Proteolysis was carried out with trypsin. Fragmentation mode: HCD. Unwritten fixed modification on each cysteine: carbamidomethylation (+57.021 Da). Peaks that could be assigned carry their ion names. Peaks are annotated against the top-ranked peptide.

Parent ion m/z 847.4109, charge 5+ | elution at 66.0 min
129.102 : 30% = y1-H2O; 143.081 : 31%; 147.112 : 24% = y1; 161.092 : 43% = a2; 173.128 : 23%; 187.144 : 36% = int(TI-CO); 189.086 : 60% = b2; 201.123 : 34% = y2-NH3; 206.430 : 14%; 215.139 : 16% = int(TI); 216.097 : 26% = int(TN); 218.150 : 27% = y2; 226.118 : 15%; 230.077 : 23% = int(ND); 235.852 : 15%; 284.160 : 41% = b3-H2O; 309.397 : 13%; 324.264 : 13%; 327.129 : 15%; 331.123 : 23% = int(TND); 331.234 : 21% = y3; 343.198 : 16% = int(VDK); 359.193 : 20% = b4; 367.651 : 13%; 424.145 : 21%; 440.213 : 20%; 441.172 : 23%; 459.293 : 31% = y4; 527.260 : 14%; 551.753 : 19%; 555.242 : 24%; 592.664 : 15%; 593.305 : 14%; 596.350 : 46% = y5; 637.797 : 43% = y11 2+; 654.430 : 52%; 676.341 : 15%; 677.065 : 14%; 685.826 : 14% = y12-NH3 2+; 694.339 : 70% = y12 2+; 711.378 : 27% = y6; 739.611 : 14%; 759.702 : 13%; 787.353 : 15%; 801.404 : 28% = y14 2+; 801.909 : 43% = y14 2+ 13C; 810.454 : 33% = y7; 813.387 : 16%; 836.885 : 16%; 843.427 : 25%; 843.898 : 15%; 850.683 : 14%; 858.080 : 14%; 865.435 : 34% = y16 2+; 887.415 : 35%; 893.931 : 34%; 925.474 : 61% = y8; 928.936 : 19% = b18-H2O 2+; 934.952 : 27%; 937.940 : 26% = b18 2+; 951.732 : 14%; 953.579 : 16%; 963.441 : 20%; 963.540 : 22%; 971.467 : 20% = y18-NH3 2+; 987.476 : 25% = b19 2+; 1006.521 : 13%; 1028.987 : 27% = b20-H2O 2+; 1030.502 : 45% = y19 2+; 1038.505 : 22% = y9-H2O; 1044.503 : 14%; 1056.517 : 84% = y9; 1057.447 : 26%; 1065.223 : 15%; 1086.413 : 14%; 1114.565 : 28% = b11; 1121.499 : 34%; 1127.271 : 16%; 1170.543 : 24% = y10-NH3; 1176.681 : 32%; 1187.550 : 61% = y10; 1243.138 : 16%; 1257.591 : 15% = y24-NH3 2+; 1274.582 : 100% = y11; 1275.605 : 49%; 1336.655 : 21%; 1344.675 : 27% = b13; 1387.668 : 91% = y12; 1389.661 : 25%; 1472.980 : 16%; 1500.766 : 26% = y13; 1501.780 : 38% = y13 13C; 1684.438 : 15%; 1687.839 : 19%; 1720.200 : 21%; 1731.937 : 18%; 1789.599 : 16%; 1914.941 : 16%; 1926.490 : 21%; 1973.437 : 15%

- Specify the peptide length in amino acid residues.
  40 residues.

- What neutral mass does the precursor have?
  Evaluating 5 × (m/z − 1.00728) gives 4232.018 Da.

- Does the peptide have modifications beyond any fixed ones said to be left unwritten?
  No, nothing to report.

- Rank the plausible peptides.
  TSLGPNGLDKMMVDKDGDVTVTNDGATILSMMDVDHQIAK
Certainty: confident

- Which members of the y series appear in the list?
  y1, y2, y3, y4, y5, y6, y7, y8, y9, y10, y11, y12, y13, y14, y16 and y19.

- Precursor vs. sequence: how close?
  That is an error of +1.7 ppm, since the calculated m/z is 847.4095.

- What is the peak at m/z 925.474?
  Ion: y8. m/z: 925.474. Corresponds to the last 8 residues (DVDHQIAK), charge 1+.